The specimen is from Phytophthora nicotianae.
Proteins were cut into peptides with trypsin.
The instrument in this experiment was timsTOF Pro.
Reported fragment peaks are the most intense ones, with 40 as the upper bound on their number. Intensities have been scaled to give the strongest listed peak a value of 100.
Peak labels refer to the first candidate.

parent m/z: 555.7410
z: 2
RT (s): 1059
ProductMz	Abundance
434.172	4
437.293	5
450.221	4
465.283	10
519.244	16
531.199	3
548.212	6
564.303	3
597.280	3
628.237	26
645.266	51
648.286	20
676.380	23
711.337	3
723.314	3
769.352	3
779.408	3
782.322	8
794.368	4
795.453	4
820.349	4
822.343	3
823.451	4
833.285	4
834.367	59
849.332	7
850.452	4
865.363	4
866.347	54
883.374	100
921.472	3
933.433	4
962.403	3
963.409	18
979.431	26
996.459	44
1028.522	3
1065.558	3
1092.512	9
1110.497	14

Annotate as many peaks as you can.
y5: 519.244
y6: 648.286
y7: 834.367
y8: 963.409

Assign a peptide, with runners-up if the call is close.
FEWEGDAEK
Match confidence: very strong, 99%

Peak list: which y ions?
y5, y6, y7 and y8.